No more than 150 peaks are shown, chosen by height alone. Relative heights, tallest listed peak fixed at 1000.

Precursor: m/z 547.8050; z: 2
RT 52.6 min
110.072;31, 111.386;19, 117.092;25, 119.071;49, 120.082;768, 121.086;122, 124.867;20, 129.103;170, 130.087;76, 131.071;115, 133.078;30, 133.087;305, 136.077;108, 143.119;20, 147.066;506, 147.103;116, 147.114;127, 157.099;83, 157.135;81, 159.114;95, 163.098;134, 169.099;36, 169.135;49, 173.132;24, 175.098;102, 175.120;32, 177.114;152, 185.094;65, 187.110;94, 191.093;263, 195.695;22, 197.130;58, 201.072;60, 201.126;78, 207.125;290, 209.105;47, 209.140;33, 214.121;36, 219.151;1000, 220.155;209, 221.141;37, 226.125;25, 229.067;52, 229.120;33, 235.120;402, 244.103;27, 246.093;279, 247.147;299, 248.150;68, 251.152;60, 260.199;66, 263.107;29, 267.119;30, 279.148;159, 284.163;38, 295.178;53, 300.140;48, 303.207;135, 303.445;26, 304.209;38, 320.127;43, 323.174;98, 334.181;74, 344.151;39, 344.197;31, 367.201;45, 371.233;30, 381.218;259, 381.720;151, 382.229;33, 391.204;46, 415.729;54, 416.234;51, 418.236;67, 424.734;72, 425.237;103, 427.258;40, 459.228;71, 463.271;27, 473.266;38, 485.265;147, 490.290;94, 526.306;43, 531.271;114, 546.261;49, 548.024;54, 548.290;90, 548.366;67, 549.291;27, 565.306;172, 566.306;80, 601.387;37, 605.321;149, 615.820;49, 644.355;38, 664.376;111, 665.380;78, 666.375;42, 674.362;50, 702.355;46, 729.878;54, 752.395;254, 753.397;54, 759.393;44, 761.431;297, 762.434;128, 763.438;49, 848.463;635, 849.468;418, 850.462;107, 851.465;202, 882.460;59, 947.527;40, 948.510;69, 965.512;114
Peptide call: FVSPVFDGVK [0.99]
Chemical formula: C53H79N11O14; Monoisotopic mass: 1093.5808 Da; Mass error: +13.4 ppm; Cleavages seen: 8 of 9; Observed mass: 1093.595 Da
Assignments:
147.114,y1
303.207,y3
418.236,y4
565.306,y5
664.376,y6
761.431,y7
381.218,y7++
848.463,y8
424.734,y8++
947.527,y9
247.147,b2
334.181,b3
129.103,y1-H2O
130.087,y1-NH3
415.729,y8-H2O++
219.151,a2
284.163,int VSP
320.127,int FDG
459.228,int PVFD
120.082,immonium F
121.086,immonium F isotope
220.155,a2 isotope
248.150,b2 isotope
304.209,y3 isotope
381.720,y7++ isotope
416.234,y8-H2O++ isotope
566.306,y5 isotope
665.380,y6 isotope
762.434,y7 isotope
763.438,y7 2nd isotope
849.468,y8 isotope
Likely also present: MNVFDTELK (2+, m/z 548.78): b2 246.093, y2 260.199, y4 490.290, y5 605.321, y6 752.395, y7 851.465, y8 965.512

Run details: Digestion: trypsin. Acquisition: HCD on Orbitrap Fusion.